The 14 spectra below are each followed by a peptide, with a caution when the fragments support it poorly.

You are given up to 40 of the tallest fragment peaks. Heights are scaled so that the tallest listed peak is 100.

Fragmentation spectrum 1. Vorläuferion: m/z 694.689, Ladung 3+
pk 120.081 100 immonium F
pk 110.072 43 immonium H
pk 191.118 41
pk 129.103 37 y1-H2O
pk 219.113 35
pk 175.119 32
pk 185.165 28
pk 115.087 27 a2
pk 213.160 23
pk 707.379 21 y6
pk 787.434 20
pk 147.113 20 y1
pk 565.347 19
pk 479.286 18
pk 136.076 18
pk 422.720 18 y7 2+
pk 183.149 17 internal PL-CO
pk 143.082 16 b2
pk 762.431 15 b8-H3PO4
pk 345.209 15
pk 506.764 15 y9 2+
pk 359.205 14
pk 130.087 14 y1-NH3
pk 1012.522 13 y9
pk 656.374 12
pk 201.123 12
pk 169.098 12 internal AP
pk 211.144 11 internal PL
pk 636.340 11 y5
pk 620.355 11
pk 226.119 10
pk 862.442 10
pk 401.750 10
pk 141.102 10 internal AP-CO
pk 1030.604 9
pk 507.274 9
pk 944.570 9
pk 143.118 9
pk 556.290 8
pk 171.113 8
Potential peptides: {"AAPSRPLS[Phospho]PLPAHALFNDK": "80%", "AAPS[Phospho]RPLSPLPAHALFNDK": "10%"}
Source protein: Probable ATP-citrate synthase subunit 1 (B14D6.310, Q8X097)
Protein positions: 34-52

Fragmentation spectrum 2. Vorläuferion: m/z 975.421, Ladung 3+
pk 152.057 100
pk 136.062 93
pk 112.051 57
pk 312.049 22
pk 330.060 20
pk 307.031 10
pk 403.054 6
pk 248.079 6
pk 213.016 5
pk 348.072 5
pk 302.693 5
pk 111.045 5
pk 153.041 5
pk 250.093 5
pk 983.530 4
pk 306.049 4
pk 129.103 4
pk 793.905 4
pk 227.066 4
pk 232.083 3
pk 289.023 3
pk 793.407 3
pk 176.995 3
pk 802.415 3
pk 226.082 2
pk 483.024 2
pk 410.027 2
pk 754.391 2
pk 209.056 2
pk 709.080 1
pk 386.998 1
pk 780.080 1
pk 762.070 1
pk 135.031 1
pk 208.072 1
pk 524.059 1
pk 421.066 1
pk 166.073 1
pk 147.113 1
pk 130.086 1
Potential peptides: no peptide assigned

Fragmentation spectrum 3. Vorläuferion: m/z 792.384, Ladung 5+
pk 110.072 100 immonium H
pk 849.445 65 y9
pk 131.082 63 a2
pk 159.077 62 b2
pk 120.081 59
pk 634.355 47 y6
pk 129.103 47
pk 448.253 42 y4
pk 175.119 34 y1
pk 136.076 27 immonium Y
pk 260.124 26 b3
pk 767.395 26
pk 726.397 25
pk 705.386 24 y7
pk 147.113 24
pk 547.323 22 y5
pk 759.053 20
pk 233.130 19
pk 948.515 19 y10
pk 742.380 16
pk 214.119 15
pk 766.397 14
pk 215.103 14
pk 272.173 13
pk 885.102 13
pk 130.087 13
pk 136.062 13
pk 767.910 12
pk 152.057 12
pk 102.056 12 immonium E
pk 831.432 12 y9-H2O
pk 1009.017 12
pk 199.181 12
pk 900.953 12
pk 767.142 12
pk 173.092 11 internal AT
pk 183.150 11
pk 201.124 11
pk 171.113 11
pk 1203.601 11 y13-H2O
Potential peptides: {"SATPYGQNHAGS[Phospho]AIPRPVLETQHAATGSEVGSASVSVSR via the M+1 peak": "25%", "SATPYGQNHAGSAIPRPVLETQHAATGS[Phospho]EVGSASVSVSR via the M+1 peak": "20%", "SATPYGQNHAGSAIPRPVLET[Phospho]QHAATGSEVGSASVSVSR via the M+1 peak": "5%"}

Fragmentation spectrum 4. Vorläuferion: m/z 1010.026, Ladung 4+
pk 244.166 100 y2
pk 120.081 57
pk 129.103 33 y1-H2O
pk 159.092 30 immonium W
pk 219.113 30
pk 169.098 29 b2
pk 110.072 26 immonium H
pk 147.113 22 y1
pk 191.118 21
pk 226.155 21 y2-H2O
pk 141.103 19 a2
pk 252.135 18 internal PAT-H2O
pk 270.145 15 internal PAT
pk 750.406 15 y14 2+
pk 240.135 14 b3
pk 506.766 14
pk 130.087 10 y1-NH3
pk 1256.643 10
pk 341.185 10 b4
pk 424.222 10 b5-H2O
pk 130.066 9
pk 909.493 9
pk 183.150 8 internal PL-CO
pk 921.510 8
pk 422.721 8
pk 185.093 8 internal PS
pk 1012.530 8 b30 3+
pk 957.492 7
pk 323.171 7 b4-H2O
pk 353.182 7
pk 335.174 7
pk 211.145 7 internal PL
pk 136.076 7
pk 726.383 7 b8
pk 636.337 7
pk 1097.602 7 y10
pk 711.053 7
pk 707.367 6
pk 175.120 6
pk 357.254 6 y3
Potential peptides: {"APATTVGQPSLNPLSRPVPIDGSVT[Phospho]PPAHPTADGLWIPK via the M+2 peak": "40%", "APATTVGQPSLNPLSRPVPIDGS[Phospho]VTPPAHPTADGLWIPK via the M+2 peak": "15%", "APATTVGQPS[Phospho]LNPLSRPVPIDGSVTPPAHPTADGLWIPK via the M+2 peak": "15%", "APATTVGQPSLNPLS[Phospho]RPVPIDGSVTPPAHPTADGLWIPK via the M+2 peak": "15%"}
Source protein: Trehalose-phosphatase (NCU05041, Q7RX47)
Protein positions: 217-255

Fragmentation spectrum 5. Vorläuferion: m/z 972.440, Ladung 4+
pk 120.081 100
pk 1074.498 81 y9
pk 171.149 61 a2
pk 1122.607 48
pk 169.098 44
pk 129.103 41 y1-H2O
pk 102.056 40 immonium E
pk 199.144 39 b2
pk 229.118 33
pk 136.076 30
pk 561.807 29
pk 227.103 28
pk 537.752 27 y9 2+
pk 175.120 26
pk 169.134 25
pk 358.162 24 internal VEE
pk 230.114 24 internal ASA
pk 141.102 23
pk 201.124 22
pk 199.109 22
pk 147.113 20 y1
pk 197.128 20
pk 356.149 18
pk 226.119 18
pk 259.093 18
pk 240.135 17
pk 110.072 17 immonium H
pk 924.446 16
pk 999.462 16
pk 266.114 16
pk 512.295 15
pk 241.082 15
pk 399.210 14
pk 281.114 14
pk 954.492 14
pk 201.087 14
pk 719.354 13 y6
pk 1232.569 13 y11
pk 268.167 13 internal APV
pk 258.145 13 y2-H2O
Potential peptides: {"VVEEAET[Phospho]PAHEEKAEAPVVEEVEASAPEESNIEEK via the M+2 peak": "60%"}

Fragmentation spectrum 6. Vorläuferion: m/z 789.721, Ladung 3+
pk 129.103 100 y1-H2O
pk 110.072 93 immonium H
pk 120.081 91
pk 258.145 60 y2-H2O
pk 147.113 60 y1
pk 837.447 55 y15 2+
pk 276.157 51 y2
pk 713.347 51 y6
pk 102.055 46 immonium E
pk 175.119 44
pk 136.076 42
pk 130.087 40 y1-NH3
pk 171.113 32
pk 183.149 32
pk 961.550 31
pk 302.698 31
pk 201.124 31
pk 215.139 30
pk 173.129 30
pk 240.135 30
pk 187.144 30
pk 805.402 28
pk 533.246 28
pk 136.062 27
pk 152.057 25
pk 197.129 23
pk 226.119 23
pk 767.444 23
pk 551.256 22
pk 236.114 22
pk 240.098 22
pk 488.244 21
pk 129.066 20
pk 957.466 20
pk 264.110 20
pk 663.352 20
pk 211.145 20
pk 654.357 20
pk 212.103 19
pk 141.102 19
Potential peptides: {"TSHS[Phospho]SIPTAVIRPPEPPQDEK via the M+1 peak": "15%", "TS[Phospho]HSSIPTAVIRPPEPPQDEK via the M+1 peak": "15%", "TSHSS[Phospho]IPTAVIRPPEPPQDEK via the M+1 peak": "15%", "T[Phospho]SHSSIPTAVIRPPEPPQDEK via the M+1 peak": "10%"}

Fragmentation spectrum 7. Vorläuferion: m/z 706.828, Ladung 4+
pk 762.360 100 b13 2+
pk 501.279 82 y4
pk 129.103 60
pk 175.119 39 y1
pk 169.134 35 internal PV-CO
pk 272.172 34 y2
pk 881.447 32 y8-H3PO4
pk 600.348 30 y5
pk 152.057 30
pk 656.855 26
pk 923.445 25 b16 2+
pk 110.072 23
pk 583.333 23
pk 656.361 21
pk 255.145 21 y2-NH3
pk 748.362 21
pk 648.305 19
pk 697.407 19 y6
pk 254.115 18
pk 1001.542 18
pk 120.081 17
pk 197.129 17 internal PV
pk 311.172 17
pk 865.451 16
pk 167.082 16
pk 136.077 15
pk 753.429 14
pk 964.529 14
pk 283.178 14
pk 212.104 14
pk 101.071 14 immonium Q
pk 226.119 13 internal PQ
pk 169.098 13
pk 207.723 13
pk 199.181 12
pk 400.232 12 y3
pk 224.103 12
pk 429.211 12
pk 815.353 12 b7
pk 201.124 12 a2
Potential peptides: {"IDGDREEPETRPQPPQDS[Phospho]PVTQPR": "90%"}
Mods: phosphorylation on S18
Share of listed intensity explained: 52%
Source protein: RNA polymerase II degradation factor 1 (NCU07282, Q7S985)
Protein positions: 458-481
Cleavage: one end was not made by the enzyme

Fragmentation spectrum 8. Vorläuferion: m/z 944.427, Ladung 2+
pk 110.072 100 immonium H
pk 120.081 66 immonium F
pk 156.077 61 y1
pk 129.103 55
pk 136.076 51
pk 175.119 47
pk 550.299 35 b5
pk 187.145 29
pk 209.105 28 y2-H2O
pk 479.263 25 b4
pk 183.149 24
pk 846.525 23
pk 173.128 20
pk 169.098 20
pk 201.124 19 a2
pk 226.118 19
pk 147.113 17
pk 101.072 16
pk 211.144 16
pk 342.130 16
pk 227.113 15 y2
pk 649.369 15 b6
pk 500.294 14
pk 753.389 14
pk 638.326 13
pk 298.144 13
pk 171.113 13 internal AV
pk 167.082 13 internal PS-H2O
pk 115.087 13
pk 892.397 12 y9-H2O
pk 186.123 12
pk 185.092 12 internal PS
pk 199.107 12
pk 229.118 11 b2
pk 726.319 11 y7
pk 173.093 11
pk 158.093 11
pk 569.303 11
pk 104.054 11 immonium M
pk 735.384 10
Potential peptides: {"DLLHAVFT[Phospho]PSPEAMAAH via the M+1 peak": "45%", "DLLHAVFTPS[Phospho]PEAMAAH via the M+1 peak": "40%"}
Source protein: V-type proton ATPase subunit G (vma-10, P78713)
Protein positions: 99-115

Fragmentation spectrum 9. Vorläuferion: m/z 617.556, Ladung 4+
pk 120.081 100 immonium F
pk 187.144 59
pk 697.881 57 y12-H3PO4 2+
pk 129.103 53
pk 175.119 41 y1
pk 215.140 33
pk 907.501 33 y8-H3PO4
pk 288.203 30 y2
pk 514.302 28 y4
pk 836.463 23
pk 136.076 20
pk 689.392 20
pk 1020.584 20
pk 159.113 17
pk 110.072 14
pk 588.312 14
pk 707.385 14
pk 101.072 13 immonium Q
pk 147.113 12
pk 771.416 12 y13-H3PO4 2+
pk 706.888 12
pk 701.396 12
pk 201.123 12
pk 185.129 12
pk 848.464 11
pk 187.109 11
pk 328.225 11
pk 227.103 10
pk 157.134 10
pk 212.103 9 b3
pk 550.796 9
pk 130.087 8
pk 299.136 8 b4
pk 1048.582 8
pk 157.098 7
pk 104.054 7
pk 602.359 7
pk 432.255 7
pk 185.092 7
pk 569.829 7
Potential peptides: {"GGPSKPNSTFPSRFPS[Phospho]VQPELR via the M+2 peak": "85%", "GGPSKPNSTFPS[Phospho]RFPSVQPELR via the M+2 peak": "5%"}
Mods: phosphorylation on S16
Share of listed intensity explained: 42%
Source protein: C2H2-type domain-containing protein (NCU04848, Q7S6I7)
Protein positions: 297-318

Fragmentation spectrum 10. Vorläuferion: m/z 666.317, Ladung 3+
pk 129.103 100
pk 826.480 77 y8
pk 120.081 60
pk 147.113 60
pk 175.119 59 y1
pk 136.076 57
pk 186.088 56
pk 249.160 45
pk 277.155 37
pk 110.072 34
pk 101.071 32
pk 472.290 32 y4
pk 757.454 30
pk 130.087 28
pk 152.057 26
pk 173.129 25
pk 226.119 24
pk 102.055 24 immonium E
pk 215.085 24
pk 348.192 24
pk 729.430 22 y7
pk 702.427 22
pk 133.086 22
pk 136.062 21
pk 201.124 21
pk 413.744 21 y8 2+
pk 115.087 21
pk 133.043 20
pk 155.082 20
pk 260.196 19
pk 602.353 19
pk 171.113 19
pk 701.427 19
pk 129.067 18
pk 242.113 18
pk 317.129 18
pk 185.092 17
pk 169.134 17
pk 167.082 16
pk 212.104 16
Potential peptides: {"S[Phospho]RTETEDASLPGSLPSLR via the M+1 peak": "25%", "SRTET[Phospho]EDASLPGSLPSLR via the M+1 peak": "10%", "SRT[Phospho]ETEDASLPGSLPSLR via the M+1 peak": "10%", "SRTETEDAS[Phospho]LPGSLPSLR via the M+1 peak": "5%"}

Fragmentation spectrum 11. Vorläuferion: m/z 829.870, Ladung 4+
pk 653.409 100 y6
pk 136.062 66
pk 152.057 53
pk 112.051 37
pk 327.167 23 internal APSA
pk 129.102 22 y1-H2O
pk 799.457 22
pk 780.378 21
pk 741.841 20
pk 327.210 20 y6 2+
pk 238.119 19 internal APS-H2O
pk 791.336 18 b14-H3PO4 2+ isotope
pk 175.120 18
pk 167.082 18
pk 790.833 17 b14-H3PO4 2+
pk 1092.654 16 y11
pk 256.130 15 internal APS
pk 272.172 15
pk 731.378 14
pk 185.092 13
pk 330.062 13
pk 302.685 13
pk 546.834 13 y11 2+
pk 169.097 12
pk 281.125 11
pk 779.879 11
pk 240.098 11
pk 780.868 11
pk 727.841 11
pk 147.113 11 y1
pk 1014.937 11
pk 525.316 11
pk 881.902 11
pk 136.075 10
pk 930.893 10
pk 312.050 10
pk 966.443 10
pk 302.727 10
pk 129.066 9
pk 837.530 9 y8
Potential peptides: {"NS[Phospho]M[Oxidation]RPATES[Phospho]REGSVPNS[Phospho]PAPSAALPVGRPK": "15%", "NS[Phospho]M[Oxidation]RPATESREGS[Phospho]VPNS[Phospho]PAPSAALPVGRPK": "15%", "NS[Phospho]M[Oxidation]RPAT[Phospho]ESREGSVPNS[Phospho]PAPSAALPVGRPK": "10%", "NSM[Oxidation]RPATES[Phospho]REGS[Phospho]VPNS[Phospho]PAPSAALPVGRPK": "5%"}

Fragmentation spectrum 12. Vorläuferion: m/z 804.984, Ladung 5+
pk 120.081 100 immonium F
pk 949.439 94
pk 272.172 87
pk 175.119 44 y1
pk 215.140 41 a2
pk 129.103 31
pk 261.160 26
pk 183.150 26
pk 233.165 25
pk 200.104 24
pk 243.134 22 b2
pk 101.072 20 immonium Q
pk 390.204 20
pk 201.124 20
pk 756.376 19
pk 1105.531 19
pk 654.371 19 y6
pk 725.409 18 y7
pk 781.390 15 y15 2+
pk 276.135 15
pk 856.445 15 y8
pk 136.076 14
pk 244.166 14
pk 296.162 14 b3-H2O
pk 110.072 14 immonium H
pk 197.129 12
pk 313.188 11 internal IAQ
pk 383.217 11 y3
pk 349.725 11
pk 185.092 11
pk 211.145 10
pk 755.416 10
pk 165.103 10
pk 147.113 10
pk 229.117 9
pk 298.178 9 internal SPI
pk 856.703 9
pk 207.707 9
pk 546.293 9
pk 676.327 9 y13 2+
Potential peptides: {"EIAQPTGDKTAAQFSVS[Phospho]PSTFQSPISSSSFMASALAHR via the M+1 peak": "20%", "EIAQPTGDKTAAQFSVSPSTFQS[Phospho]PISSSSFMASALAHR via the M+1 peak": "15%", "EIAQPTGDKTAAQFS[Phospho]VSPSTFQSPISSSSFMASALAHR via the M+1 peak": "5%"}

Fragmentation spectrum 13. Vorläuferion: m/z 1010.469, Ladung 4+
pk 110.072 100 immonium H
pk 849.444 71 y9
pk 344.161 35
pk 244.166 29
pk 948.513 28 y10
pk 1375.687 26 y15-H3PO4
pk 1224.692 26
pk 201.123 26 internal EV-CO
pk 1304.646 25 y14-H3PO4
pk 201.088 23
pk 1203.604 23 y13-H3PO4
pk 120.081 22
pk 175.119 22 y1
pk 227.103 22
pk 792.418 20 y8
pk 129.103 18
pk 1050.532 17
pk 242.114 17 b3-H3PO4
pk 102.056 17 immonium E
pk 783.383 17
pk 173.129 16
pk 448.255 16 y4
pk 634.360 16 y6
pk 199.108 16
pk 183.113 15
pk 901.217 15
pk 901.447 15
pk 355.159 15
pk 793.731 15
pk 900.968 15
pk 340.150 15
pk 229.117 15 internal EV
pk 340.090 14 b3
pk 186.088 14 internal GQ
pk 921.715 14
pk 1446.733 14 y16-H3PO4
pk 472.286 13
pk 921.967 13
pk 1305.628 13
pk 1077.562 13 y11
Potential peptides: {"SAT[Phospho]PYGQNHAGSAIPRPVLETQHAATGS[Phospho]EVGSASVSVSR via the M+2 peak": "35%", "S[Phospho]ATPYGQNHAGSAIPRPVLETQHAATGS[Phospho]EVGSASVSVSR via the M+2 peak": "30%", "SAT[Phospho]PYGQNHAGSAIPRPVLETQHAAT[Phospho]GSEVGSASVSVSR via the M+2 peak": "5%", "S[Phospho]ATPYGQNHAGSAIPRPVLETQHAAT[Phospho]GSEVGSASVSVSR via the M+2 peak": "5%"}

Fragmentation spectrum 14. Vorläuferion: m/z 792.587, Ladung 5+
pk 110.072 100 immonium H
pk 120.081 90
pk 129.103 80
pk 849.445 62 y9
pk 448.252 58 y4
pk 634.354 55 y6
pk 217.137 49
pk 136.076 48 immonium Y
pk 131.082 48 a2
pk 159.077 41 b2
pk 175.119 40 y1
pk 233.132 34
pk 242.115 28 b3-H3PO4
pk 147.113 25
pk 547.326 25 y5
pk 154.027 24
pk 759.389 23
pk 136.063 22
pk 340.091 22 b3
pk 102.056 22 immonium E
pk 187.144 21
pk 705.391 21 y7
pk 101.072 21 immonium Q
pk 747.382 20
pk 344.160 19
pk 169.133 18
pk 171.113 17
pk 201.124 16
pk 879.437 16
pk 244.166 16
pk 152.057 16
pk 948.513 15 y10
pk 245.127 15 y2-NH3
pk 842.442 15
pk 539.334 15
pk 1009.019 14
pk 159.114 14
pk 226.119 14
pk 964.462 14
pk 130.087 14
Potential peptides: {"SAT[Phospho]PYGQNHAGSAIPRPVLETQHAATGSEVGSASVSVSR via the M+2 peak": "40%", "S[Phospho]ATPYGQNHAGSAIPRPVLETQHAATGSEVGSASVSVSR via the M+2 peak": "10%", "SATPYGQNHAGS[Phospho]AIPRPVLETQHAATGSEVGSASVSVSR via the M+2 peak": "5%"}

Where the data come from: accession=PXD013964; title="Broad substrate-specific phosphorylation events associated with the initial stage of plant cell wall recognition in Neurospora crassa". Biological source: Neurospora crassa. Mycelia lysed, reduced, alkylated, trypsin digested, C18 desalted; 200 µg peptides enriched for phosphopeptides by Fe3+-NTA IMAC; label-free LC-MS/MS on Q Exactive (HF) for global and phospho-proteome. Enzyme used for proteolysis: trypsin.